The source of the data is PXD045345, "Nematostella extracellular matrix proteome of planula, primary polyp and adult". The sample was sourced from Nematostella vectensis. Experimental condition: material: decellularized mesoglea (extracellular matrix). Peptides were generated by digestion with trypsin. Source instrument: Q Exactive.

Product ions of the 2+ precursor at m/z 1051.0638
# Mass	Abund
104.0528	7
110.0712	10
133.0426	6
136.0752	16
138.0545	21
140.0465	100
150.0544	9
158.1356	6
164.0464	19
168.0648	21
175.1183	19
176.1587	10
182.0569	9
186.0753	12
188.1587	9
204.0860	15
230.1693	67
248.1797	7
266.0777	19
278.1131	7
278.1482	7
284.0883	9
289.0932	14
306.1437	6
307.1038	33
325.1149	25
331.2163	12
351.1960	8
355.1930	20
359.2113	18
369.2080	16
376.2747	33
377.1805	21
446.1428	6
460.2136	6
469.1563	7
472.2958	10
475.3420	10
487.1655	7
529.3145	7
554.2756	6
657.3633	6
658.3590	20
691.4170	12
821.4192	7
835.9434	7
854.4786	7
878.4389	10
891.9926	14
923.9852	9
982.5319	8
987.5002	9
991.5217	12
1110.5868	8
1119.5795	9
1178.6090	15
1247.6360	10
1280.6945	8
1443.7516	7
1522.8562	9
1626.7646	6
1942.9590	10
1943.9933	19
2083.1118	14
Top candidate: [TMT6plex]-ELGEYGLQQYSEVK[TMT6plex] (0.99)
Elemental formula: C89[13C]8H151N19[15N]2O30
Monoisotopic mass: 2100.1145 Da
Share of listed intensity explained: 33%
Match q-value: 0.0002
Source protein: Aldehyde dehydrogenase domain-containing protein (NEMVEDRAFT_v1g179476, A7RLS5)
Species: Nematostella vectensis
Residues the ladder does not order: S11-E12
Annotation:
m/z 376.2747: y1
m/z 475.3420: y2
m/z 691.4170: y4
m/z 854.4786: y5
m/z 982.5319: y6
m/z 1110.5868: y7
m/z 1280.6945: y9
m/z 1443.7516: y10
m/z 359.2113: b1
m/z 472.2958: b2
m/z 529.3145: b3
m/z 658.3590: b4
m/z 821.4192: b5
m/z 878.4389: b6
m/z 991.5217: b7
m/z 1119.5795: b8
m/z 1247.6360: b9
m/z 1626.7646: b12
m/z 331.2163: a1
m/z 136.0752: imm. Y
m/z 230.1693: tag ion